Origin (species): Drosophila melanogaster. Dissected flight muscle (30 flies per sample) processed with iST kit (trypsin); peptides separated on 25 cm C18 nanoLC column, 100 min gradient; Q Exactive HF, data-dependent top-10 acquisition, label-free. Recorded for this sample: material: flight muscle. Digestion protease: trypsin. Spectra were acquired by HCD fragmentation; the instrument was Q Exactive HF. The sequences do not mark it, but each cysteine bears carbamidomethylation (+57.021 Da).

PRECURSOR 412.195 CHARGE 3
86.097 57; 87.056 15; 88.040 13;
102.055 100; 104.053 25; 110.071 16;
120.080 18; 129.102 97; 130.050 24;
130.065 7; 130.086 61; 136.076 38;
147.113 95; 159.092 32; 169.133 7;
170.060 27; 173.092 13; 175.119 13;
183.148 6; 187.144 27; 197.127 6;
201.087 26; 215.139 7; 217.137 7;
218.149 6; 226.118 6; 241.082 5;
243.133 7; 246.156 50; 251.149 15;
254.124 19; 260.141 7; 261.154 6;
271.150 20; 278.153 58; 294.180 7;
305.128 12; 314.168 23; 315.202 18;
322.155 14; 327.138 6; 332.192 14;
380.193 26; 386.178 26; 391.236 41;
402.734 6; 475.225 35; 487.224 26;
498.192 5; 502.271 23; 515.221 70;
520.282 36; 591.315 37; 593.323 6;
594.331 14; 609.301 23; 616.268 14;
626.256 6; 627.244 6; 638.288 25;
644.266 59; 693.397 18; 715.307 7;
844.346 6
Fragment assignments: [(86.097, "L/I immonium"), (87.056, "a1"), (88.040, "D immonium"), (102.055, "E immonium"), (104.053, "M immonium"), (129.102, "y1-H2O"), (130.086, "y1-NH3"), (147.113, "y1"), (173.092, "internal EA-CO"), (201.087, "internal EA"), (215.139, "internal EL-CO"), (243.133, "internal EL"), (254.124, "b2-NH3"), (260.141, "y2-H2O"), (271.150, "b2"), (278.153, "y2"), (386.178, "b3"), (391.236, "y3"), (487.224, "a4"), (498.192, "b4-NH3"), (502.271, "y4-H2O"), (515.221, "b4"), (520.282, "y4"), (591.315, "y5"), (616.268, "a5"), (626.256, "b5-H2O"), (627.244, "b5-NH3"), (644.266, "b5"), (715.307, "b6"), (844.346, "b7")]
Sequences that fit:
1) NRDEEAELMK, 0.99
Modifications: none
Calculated monoisotopic mass: 1233.5660 Da
Matched intensity: 64%
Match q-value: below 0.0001
Source protein: NADH dehydrogenase [ubiquinone] 1 alpha subcomplex subunit 13 (ND-B16.6, Q9W402)
Residues: 94-103
Species: Drosophila melanogaster